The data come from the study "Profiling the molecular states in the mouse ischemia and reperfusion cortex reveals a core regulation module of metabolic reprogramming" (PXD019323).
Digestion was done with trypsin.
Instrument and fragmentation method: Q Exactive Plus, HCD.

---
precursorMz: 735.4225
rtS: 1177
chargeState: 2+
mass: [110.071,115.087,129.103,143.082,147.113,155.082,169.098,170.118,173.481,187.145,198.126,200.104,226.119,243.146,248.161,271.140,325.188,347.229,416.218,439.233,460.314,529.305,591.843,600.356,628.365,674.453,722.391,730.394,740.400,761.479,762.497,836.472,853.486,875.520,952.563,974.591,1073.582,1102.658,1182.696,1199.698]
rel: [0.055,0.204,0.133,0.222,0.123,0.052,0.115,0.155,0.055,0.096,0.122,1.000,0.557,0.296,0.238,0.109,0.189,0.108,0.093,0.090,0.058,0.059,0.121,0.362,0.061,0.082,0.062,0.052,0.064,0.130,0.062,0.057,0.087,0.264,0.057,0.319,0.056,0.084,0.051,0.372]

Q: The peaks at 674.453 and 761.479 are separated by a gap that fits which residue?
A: The separation is 87.026, consistent with serine (S) at residue mass 87.032.

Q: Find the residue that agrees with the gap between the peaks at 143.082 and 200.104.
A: The residue mass of glycine (G) is 57.021, which matches the gap of 57.022.

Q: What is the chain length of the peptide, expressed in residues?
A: It contains 14 residues.

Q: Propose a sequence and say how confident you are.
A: AAGAPQVNSK[+86.0368]LVTK, high, 90%

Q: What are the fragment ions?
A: 200.104 is b3; 226.119 is int PQ; 1199.698 is y10; 600.356 is y10(2+); 974.591 is y8; 243.146 is a4; 875.520 is y7; 248.161 is y2; 143.082 is b2; 115.087 is a2; 325.188 is int PQV; 129.103 is y1-H2O; 761.479 is y6; 147.113 is y1; 198.126 is int PQ-CO; 591.843 is y10-NH3(2+); 169.098 is int AP; 271.140 is b4; 347.229 is y3; 416.218 is int NSK[+86.0368]; 439.233 is int PQVN; 1102.658 is y9; 674.453 is y5; 740.400 is int PQVNSK[+86.0368]; 460.314 is y4

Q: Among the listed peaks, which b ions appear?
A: b2, b3 and b4.

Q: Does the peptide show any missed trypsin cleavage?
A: None were missed.